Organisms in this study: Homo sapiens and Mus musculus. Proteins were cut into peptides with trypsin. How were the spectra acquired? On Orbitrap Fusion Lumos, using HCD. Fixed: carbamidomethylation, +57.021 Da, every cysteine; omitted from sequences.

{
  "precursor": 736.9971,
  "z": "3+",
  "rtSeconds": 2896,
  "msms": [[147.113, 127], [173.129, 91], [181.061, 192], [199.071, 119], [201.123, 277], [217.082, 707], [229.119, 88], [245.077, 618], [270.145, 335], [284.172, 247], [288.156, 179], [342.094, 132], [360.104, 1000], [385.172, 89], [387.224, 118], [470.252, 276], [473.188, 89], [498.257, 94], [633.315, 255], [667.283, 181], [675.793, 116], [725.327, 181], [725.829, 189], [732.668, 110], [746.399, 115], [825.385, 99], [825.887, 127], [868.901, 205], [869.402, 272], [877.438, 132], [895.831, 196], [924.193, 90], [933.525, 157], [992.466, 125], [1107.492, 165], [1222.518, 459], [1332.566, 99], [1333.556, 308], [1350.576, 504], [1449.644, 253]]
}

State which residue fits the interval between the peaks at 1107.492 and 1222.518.
The residue matching the gap of 115.026 is aspartate (D), residue mass 115.027.

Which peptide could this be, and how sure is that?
{"DEDLSSLVQDDDMLYWHK": "very strong, 99%"}

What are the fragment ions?
y1 at 147.113 | y2 at 284.172 | y3 at 470.252 | y4 at 633.315 | y5 at 746.399 | y6 at 877.438 | y7 at 992.466 | y8 at 1107.492 | y9 at 1222.518 | y10 at 1350.576 | y10++ at 675.793 | y11 at 1449.644 | y11++ at 725.327 | y13++ at 825.385 | y14++ at 868.901 | b2 at 245.077 | b3 at 360.104 | b4 at 473.188 | y10-NH3 at 1333.556 | y10-NH3++ at 667.283 | b3-H2O at 342.094 | a2 at 217.082 | internal LS-CO at 173.129 | internal LS at 201.123 | internal DL at 229.119 | internal LSS-H2O at 270.145 | internal LSS at 288.156 | internal SSLV at 387.224 | y11++ 13C at 725.829 | y13++ 13C at 825.887 | y14++ 13C at 869.402

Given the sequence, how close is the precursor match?
Theoretical m/z 736.9966; mass error +0.6 ppm.

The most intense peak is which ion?
m/z 360.104: b3, the first 3 residues (DED), charge 1+.

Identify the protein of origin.
MLX-interacting protein (MLXIP, Q9HAP2, Homo sapiens), residues 238 to 255.

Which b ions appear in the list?
b2, b3 and b4.